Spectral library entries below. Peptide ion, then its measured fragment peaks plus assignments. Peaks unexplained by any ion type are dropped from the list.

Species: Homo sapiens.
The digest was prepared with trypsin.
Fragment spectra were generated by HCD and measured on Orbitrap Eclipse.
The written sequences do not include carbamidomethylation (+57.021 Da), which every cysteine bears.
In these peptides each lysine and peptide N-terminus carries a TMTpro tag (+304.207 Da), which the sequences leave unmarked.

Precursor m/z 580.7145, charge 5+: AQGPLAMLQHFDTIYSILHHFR
110.071	0.35 imm H
120.081	0.05 imm F
136.076	0.24 imm Y
155.081	0.11 internal GP
157.133	0.04 internal LA-CO
175.090	0.08 internal AM-CO
175.119	0.12 y1
183.149	0.18 internal PL-CO
185.128	0.04 internal LA
203.085	0.07 internal AM
211.144	0.06 internal PL
242.150	0.03 internal LQ
251.103	0.03 internal YS
251.150	0.03 internal LH
257.140	0.10 internal HF-CO
263.103	0.03 internal FD
268.165	0.03 internal GPL
275.125	0.07 internal HH
282.181	0.06 internal PLA
285.135	0.15 internal HF
298.656	0.10 y4^2+
305.215	0.18 intact tag
316.169	0.04 internal LAM
322.187	0.14 y2
346.140	0.03 internal FDT-H2O
348.257	0.13 a1
355.198	0.04 y5^2+
364.150	0.05 internal FDT
376.252	0.65 b1
379.209	0.04 internal LQH
388.209	0.03 internal LHH
400.162	0.05 internal HFD
442.220	0.11 y3-NH3
459.247	0.32 y3
476.316	0.06 a2
501.209	0.03 internal HFDT
504.311	0.31 b2
533.337	0.04 a3
536.788	0.04 y8^2+
544.306	0.26 b3-NH3
561.332	1.00 b3
596.305	0.39 y4
692.365	0.03 y5-NH3
709.390	0.30 y5
771.469	0.03 b5
822.473	0.10 y6
892.483	0.03 y7-NH3
909.505	0.26 y7
1055.547	0.03 y8-NH3
1072.568	0.26 y8
1185.651	0.04 y9
1186.655	0.04 y9 isotope
1286.699	0.05 y10
1287.703	0.06 y10 isotope
1401.726	0.06 y11
1402.726	0.08 y11 isotope
1548.794	0.04 y12
1549.798	0.07 y12 isotope
Match confidence: near certain, 99%